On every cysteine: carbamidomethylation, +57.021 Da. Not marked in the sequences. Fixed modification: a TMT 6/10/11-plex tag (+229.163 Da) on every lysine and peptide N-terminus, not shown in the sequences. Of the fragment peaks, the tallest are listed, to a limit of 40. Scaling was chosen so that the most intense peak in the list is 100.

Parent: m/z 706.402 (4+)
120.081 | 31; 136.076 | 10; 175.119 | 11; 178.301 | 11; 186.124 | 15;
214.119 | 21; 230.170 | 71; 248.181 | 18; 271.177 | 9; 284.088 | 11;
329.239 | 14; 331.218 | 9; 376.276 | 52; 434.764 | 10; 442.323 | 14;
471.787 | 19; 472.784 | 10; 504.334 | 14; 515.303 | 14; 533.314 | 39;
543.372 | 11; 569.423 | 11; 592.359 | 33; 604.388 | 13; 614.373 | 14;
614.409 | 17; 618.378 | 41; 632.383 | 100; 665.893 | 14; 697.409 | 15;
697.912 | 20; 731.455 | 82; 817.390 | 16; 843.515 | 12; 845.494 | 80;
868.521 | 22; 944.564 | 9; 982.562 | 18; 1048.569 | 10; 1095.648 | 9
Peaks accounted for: y1 +K at 376.276, y2 +Q at 504.334, y3 +N at 618.378, y5 +HL at 868.521, y5 2+ at 434.764, y6 +N at 982.562, y7 +L at 1095.648, y11 2+ at 697.409, b1 +T at 331.218, b3 +TT at 533.314, b4 +V at 632.383, b5 +V at 731.455, b6 +N at 845.494, b7 +V at 944.564, b3-H2O at 515.303, b4-H2O at 614.373, a4 at 604.388, VN-CO internal at 186.124, VN internal at 214.119, whole tag at 230.170, y11 2+ M+1 at 697.912
Ranking:
* TTTVVNVEGDALGAGILNHLNQK [almost certain, 99%]
Mods: only the fixed ones | Molecular formula: C117[13C]8H210N32[15N]2O39 | Theoretical neutral mass: 2821.5704 Da | Intensity explained: 70% | Backbone bonds with an ion: 13 of 22 | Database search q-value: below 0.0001 | Precursor neutral mass: 2821.579 Da | Order not shown by the fragments: E8-L12, G13-I16, H19-L20

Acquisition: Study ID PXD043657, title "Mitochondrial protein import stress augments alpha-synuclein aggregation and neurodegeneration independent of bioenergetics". Material from Mus musculus was analysed. Sample conditions: material: spinal cord, Triton X-100 insoluble fraction; extract: 0.5% Triton X-100 insoluble fraction. Enzyme used for proteolysis: trypsin. The instrument was Orbitrap Fusion Lumos.